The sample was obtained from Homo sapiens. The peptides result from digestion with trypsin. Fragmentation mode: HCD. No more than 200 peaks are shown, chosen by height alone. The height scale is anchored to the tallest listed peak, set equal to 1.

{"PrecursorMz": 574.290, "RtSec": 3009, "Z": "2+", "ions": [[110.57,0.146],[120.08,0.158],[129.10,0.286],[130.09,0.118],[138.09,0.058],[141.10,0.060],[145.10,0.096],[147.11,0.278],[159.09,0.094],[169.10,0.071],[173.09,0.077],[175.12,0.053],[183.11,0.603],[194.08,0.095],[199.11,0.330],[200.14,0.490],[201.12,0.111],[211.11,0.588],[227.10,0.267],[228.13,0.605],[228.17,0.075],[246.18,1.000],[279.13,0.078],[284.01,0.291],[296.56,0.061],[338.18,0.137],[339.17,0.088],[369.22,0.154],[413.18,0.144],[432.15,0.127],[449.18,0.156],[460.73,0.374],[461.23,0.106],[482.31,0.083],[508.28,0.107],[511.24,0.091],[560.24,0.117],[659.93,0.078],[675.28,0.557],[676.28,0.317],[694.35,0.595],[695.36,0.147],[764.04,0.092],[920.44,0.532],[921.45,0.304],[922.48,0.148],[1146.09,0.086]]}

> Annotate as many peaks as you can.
{"246.18": "y2", "228.13": "b2", "694.35": "y5", "211.11": "b2-NH3", "675.28": "internal PEWFD", "920.44": "y7", "200.14": "a2", "460.73": "y7²⁺", "199.11": "internal PE-CO", "676.28": "internal PEWFD M+1", "921.45": "y7 M+1", "129.10": "y1-H2O", "147.11": "y1", "227.10": "internal PE", "120.08": "Imm-F", "449.18": "internal WFD", "695.36": "y5 M+1", "413.18": "internal PEW", "130.09": "y1-NH3", "508.28": "y4", "461.23": "y7²⁺ M+1", "159.09": "Imm-W", "339.17": "y5-NH3²⁺", "228.17": "y2-H2O"}

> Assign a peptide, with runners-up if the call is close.
1) LNPEWFDVK | very high, 99%

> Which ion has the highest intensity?
m/z 246.18 is due to y2, that is, the last 2 residues (VK), charge 1+.

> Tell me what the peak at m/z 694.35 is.
m/z 694.35 = y5; the last 5 residues (WFDVK), charge 1+.